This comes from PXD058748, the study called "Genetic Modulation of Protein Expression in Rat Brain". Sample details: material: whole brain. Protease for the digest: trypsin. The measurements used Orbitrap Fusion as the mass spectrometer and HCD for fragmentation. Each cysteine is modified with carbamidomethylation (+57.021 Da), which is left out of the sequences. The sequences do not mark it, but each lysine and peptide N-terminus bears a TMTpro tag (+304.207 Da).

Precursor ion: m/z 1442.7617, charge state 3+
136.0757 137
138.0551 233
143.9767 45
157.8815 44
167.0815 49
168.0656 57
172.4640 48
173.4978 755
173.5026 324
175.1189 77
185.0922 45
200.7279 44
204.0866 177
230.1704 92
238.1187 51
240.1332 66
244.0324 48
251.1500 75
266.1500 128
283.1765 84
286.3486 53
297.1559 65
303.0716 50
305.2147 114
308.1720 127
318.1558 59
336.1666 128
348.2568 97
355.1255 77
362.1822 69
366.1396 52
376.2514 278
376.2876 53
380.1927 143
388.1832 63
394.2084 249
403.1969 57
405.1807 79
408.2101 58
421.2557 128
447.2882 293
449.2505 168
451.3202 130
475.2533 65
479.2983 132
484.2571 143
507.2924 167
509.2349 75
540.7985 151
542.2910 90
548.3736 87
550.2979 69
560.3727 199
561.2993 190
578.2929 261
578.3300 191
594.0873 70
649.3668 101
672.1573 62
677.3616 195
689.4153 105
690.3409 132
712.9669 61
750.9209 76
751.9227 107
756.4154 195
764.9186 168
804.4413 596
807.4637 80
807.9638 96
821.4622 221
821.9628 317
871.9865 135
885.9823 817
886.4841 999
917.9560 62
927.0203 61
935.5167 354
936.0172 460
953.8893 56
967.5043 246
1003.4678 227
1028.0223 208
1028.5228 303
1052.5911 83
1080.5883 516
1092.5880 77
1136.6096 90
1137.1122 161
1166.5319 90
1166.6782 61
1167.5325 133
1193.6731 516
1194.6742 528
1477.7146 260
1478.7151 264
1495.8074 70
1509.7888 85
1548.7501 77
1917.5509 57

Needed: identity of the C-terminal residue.
R = arginine.

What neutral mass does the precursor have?
4325.263 Da, obtained as 3 × (m/z − 1.00728).

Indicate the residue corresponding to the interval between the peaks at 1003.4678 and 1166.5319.
The gap is 163.0641, which matches tyrosine (Y), residue mass 163.0633.

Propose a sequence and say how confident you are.
- AAIEDYLLPTHLEVPSFAPPAQLAPTIYPSEEGVTER [fairly confident]

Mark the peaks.
y1 175.1189, y5 561.2993, y6 690.3409, y9 1003.4678, y10 1166.5319, y13 1477.7146, y14 1548.7501, y19^2 1028.0223, b1 376.2514, b2 447.2882, b3 560.3727, b4 689.4153, b5 804.4413, b6 967.5043, b7 1080.5883, b8 1193.6731, b11^2 764.9186, b12^2 821.4622, b13^2 885.9823, b14^2 935.5167, b18^2 1136.6096, y3-NH3 388.1832, a1 348.2568, a7 1052.5911, int APP 266.1500, int PAQ 297.1559, int PTH-H2O 318.1558, int PTH 336.1666, int HLE-H2O 362.1822, int HLE 380.1927, int PPAQ 394.2084, int PSFA 403.1969, int LPTH 449.2505, int PTIY 475.2533, int PPAQL 507.2924, int PTHLE 578.2929, int PPAQLA 578.3300, int PTHLEV 677.3616, imm. Y 136.0757, whole tag 305.2147, b12^2 M+1 821.9628, b13^2 M+1 886.4841, b14^2 M+1 936.0172, y19^2 M+1 1028.5228, b18^2 M+1 1137.1122, b8 M+1 1194.6742, y13 M+1 1478.7151